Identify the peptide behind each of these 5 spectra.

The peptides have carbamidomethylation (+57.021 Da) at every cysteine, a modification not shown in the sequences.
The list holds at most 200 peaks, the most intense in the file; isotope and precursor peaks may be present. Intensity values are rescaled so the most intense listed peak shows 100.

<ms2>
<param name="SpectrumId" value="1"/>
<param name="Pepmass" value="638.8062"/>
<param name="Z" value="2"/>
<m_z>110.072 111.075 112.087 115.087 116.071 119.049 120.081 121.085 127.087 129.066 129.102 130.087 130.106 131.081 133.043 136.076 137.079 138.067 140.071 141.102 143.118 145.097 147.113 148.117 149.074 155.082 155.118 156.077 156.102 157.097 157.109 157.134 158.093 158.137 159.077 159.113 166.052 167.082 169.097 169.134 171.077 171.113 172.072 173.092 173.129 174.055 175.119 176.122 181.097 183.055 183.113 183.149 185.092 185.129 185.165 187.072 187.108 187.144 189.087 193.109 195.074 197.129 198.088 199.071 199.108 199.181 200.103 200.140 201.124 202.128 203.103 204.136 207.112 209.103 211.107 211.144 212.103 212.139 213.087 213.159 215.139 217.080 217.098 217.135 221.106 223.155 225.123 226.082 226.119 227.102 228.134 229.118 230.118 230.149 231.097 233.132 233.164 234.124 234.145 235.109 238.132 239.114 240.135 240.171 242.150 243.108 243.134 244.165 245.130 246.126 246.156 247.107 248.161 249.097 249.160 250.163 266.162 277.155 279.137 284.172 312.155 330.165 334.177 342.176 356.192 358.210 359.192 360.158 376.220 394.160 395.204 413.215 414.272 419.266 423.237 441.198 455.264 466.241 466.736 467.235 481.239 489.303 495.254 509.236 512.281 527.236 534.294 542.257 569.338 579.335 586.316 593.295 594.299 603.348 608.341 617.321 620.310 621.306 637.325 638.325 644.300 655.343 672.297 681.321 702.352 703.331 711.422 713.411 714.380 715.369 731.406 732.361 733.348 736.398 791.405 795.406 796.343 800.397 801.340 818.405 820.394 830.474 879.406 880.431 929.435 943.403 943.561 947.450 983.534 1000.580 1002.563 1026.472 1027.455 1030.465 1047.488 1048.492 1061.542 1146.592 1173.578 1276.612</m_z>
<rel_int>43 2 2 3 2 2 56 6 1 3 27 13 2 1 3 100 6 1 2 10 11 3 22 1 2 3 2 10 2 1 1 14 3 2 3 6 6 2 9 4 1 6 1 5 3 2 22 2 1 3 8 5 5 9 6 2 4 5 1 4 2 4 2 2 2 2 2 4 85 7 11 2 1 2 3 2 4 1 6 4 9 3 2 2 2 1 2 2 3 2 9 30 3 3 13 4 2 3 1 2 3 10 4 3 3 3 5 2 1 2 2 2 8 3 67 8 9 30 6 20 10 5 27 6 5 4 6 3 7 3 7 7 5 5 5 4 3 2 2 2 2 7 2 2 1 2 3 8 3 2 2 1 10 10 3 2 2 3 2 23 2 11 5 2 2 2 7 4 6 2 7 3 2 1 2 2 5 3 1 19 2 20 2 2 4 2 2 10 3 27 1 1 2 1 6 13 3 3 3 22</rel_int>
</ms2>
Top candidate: DLTEYLEEHK (confidence 99%)
Monoisotopic mass: 1275.5983 Da; Bonds covered: 8 of 9; Measured neutral mass: 1275.598 Da; Cleavage: one end was not made by the enzyme; Order not fixed by the main ion series: D1-L2
Peak annotations: 110.072 (immonium H), 111.075 (immonium H 13C), 129.102 (y1-H2O), 130.087 (y1-NH3), 130.106 (y1-H2O 13C), 136.076 (immonium Y), 137.079 (immonium Y 13C), 147.113 (y1), 148.117 (y1 13C), 201.124 (a2), 202.128 (a2 13C), 211.107 (b2-H2O), 229.118 (b2), 266.162 (y2-H2O), 284.172 (y2), 312.155 (b3-H2O), 330.165 (b3), 394.160 (int(TEY)), 395.204 (y3-H2O), 413.215 (y3), 441.198 (b4-H2O), 509.236 (int(LEEH)), 542.257 (y4), 655.343 (y5), 800.397 (y6-H2O), 818.405 (y6), 929.435 (y7-H2O), 947.450 (y7), 1048.492 (y8), 1276.612 (precursor)

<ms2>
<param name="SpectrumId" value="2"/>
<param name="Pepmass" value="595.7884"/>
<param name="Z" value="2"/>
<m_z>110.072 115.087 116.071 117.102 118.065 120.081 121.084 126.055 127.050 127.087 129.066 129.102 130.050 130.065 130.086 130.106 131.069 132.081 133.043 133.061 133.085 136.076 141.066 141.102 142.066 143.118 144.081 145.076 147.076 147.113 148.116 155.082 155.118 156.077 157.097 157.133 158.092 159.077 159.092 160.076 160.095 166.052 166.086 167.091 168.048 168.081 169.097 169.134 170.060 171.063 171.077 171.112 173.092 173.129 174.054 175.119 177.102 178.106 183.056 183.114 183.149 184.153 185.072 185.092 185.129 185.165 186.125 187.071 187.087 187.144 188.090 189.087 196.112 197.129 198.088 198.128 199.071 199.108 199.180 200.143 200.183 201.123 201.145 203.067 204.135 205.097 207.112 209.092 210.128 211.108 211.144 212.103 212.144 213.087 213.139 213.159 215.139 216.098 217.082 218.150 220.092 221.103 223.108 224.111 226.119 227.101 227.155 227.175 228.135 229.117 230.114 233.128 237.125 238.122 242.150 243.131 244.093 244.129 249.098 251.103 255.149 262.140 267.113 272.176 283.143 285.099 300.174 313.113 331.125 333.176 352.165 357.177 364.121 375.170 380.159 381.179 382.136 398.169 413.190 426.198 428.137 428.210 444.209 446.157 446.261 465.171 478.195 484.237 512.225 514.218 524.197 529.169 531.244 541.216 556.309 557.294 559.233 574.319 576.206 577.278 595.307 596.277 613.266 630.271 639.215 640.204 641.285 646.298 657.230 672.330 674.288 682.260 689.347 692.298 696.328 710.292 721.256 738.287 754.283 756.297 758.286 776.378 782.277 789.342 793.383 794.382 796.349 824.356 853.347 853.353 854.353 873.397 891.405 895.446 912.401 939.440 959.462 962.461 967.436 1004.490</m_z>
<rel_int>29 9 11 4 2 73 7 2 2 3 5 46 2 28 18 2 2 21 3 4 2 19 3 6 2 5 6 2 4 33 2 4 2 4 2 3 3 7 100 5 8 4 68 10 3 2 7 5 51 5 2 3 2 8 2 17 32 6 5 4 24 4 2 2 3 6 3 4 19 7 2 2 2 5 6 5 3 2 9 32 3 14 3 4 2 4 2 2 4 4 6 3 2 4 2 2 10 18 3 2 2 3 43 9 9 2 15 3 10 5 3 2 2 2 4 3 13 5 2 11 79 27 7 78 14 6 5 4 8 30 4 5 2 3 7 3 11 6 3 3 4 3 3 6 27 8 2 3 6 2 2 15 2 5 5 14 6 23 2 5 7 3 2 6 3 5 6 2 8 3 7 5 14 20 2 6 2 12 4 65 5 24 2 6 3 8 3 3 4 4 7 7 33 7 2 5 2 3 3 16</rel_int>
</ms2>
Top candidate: WLDSN[Deamidated]QLADK (confidence 99%)
Monoisotopic mass: 1189.5615 Da; Bonds covered: 9 of 9; Measured neutral mass: 1189.562 Da; Order not fixed by the main ion series: none
Peak annotations: 129.102 (y1-H2O), 130.086 (y1-NH3), 147.113 (y1), 148.116 (y1 13C), 159.092 (immonium W), 160.095 (immonium W 13C), 244.129 (y2-H2O), 262.140 (y2), 272.176 (a2), 300.174 (b2), 313.113 (int(SN[Deamidated]Q-H2O)), 331.125 (int(SN[Deamidated]Q)), 333.176 (y3), 357.177 (int(N[Deamidated]QL)), 444.209 (int(SN[Deamidated]QL)), 446.261 (y4), 556.309 (y5-H2O), 557.294 (y5-NH3), 574.319 (y5), 689.347 (y6), 776.378 (y7), 873.397 (y8-H2O), 891.405 (y8), 912.401 (b8-NH3), 1004.490 (y9)

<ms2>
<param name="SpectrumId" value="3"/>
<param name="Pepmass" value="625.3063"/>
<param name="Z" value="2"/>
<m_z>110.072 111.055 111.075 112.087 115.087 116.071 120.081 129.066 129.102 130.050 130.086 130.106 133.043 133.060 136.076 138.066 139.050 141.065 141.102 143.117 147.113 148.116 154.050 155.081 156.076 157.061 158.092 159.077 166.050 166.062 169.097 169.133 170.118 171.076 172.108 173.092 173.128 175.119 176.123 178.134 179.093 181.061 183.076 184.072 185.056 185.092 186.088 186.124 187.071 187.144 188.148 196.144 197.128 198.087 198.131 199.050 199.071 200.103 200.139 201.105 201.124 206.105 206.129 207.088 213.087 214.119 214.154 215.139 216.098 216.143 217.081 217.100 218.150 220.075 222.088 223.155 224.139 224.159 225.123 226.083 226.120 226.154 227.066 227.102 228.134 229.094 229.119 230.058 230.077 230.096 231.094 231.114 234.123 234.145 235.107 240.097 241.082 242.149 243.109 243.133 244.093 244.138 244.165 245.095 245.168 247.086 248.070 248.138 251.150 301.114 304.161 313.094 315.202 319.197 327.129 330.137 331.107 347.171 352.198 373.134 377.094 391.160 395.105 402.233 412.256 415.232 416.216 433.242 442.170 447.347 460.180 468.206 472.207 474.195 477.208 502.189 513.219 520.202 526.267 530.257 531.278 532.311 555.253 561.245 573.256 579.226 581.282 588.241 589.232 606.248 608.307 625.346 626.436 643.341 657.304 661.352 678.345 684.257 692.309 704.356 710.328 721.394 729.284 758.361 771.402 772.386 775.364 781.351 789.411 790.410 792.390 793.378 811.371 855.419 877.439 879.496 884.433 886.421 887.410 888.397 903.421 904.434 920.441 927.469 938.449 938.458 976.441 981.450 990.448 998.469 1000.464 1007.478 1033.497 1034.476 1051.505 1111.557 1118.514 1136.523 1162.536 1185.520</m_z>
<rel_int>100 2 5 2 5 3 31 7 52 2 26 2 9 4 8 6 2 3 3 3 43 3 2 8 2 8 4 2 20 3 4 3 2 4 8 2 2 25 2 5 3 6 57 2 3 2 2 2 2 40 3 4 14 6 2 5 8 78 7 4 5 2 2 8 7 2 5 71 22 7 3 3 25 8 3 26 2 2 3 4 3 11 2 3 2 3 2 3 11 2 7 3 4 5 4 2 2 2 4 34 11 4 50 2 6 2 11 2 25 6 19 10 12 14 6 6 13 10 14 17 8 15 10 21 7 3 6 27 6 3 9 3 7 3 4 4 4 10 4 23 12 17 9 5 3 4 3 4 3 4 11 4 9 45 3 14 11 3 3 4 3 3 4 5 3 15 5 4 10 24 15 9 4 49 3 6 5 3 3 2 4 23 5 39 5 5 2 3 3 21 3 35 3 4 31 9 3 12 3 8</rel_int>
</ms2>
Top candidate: IESQNFESAPK (confidence 99%)
Monoisotopic mass: 1248.5986 Da; Bonds covered: 10 of 10; Measured neutral mass: 1248.598 Da; Order not fixed by the main ion series: none
Peak annotations: 120.081 (immonium F), 129.102 (y1-H2O), 130.086 (y1-NH3), 130.106 (y1-H2O 13C), 147.113 (y1), 148.116 (y1 13C), 215.139 (a2), 216.143 (a2 13C), 225.123 (b2-H2O), 226.154 (y2-H2O), 243.133 (b2), 244.138 (b2 13C), 244.165 (y2), 245.168 (y2 13C), 315.202 (y3), 391.160 (int(NFE)), 402.233 (y4), 477.208 (int(SQNF)), 531.278 (y5), 678.345 (y6), 775.364 (y7-NH3), 792.390 (y7), 903.421 (y8-NH3), 920.441 (y8), 990.448 (y9-NH3), 1007.478 (y9), 1118.514 (y10-H2O), 1136.523 (y10)

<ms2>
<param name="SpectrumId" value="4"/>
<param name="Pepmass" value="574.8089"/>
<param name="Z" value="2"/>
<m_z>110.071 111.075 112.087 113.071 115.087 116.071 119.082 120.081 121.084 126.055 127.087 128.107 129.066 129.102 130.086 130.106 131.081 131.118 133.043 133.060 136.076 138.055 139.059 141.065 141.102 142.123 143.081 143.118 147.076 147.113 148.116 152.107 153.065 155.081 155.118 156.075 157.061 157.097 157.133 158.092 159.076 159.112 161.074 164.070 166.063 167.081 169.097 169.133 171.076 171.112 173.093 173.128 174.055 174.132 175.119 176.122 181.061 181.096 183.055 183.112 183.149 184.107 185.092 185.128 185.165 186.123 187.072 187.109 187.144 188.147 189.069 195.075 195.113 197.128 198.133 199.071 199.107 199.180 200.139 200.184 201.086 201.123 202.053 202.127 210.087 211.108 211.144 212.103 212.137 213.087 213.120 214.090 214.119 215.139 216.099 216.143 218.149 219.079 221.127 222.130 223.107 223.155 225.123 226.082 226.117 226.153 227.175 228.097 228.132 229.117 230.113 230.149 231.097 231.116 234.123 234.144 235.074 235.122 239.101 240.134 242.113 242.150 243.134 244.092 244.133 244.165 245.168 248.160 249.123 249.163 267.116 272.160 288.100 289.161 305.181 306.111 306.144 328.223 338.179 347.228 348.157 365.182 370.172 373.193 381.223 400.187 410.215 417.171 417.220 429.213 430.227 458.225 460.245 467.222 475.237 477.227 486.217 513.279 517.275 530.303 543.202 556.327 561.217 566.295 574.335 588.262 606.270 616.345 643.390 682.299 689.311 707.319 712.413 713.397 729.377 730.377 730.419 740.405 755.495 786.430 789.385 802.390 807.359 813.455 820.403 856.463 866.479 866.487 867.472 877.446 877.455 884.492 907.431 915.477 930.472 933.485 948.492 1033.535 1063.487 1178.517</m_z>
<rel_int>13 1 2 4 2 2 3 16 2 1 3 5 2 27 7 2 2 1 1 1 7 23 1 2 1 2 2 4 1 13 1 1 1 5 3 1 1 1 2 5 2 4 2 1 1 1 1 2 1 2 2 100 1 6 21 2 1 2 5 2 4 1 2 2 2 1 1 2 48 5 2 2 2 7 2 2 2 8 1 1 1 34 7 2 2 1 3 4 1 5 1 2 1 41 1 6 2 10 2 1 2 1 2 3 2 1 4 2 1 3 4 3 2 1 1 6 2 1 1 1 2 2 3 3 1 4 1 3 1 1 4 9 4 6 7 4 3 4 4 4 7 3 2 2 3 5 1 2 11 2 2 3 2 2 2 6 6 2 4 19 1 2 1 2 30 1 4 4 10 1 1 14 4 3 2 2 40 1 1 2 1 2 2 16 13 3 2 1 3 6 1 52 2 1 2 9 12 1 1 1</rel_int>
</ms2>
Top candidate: TVAM[Oxidation]SLLQNR (confidence 99%)
Monoisotopic mass: 1147.6019 Da; Bonds covered: 8 of 9; Organism: Spodoptera frugiperda; Measured neutral mass: 1147.603 Da; Cleavage: one end was not made by the enzyme; Order not fixed by the main ion series: T1-V2
Peak annotations: 112.087 (immonium R-NH3), 158.092 (y1-NH3), 173.128 (a2), 174.132 (a2 13C), 175.119 (y1), 176.122 (y1 13C), 183.112 (b2-H2O), 201.123 (b2), 202.127 (b2 13C), 244.165 (a3), 245.168 (a3 13C), 272.160 (b3), 288.100 (int(AM[Oxidation]S-H2O)), 289.161 (y2), 306.111 (int(AM[Oxidation]S)), 348.157 (int(M[Oxidation]SL)), 417.220 (y3), 430.227 (y7-H2O(2+)), 513.279 (y4-NH3), 530.303 (y4), 566.295 (precursor-NH3(2+)), 643.390 (y5), 712.413 (y6-H2O), 713.397 (y6-NH3), 730.419 (y6), 813.455 (y7-CH4SO), 877.446 (y7), 884.492 (y8-CH4SO), 948.492 (y8)

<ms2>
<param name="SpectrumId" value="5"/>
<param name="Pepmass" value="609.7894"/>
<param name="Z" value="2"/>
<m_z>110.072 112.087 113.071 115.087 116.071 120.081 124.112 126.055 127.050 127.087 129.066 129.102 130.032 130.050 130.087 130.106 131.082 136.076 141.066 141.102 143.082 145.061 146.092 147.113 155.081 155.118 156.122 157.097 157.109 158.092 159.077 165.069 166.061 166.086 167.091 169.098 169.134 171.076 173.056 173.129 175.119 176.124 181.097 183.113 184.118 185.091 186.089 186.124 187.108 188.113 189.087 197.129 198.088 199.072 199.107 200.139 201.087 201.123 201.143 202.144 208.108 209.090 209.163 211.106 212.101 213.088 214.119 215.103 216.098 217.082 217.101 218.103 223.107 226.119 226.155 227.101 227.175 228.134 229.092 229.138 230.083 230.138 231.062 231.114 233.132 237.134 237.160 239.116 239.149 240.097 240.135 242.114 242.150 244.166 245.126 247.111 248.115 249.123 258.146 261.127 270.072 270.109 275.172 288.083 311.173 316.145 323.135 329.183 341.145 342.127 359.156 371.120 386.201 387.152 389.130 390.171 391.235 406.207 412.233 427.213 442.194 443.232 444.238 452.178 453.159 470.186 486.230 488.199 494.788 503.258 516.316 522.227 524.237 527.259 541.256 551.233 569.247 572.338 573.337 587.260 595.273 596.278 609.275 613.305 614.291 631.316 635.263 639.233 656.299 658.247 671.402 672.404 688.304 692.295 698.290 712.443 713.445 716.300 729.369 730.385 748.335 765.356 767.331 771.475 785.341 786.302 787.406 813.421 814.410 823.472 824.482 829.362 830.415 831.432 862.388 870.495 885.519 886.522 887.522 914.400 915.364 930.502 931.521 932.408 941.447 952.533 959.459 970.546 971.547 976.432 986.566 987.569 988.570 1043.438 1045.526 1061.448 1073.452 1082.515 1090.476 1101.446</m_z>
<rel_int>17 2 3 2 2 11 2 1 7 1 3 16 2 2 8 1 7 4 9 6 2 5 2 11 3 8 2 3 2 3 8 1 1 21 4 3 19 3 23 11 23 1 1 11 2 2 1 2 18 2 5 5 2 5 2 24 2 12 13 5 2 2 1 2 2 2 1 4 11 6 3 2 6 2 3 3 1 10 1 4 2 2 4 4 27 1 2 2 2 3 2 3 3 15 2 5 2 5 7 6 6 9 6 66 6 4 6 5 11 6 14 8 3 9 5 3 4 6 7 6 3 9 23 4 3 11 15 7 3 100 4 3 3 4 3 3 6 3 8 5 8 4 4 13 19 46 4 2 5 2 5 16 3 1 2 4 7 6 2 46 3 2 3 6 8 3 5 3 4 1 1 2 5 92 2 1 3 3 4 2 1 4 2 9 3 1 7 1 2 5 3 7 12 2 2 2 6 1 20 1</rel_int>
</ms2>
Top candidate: GDDVTVQPGSSR selected as M+1 (confidence 90%)
Monoisotopic mass: 1216.5684 Da; Bonds covered: 8 of 11; Measured neutral mass: 1217.564 Da (M+1 peak); Order not fixed by the main ion series: G1-D2, G9-S11
Peak annotations: 112.087 (immonium R-NH3), 127.087 (int(PG-CO)), 145.061 (a2), 155.081 (int(PG)), 157.109 (y1-H2O), 158.092 (y1-NH3), 173.056 (b2), 173.129 (int(VT-CO)), 175.119 (y1), 176.124 (y1 13C), 183.113 (int(VT-H2O)), 184.118 (int(VT-H2O) 13C), 187.108 (int(DV-CO)), 188.113 (int(DV-CO) 13C), 200.139 (int(VQ-CO)), 201.123 (int(VT)), 215.103 (int(DV)), 226.119 (int(QP)), 228.134 (int(VQ)), 231.062 (int(DD)), 242.114 (int(PGS)), 245.126 (y2-NH3), 270.072 (b3-H2O), 288.083 (b3), 311.173 (int(TVQ-H2O)), 329.183 (int(TVQ)), 359.156 (a4), 387.152 (b4), 406.207 (y4), 470.186 (b5-H2O), 486.230 (y5-NH3), 488.199 (b5), 503.258 (y5), 613.305 (y6-H2O), 614.291 (y6-NH3), 631.316 (y6), 730.385 (y7), 813.421 (y8-H2O), 814.410 (y8-NH3), 831.432 (y8), 930.502 (y9), 1045.526 (y10)

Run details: The study's record names Spodoptera frugiperda and Trichoplusia ni. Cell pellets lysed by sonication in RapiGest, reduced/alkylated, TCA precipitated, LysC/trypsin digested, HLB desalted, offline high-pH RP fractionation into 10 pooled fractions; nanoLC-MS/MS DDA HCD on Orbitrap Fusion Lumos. The peptides result from digestion with trypsin. Charge deconvolution was applied to those fragments whose charge was readable.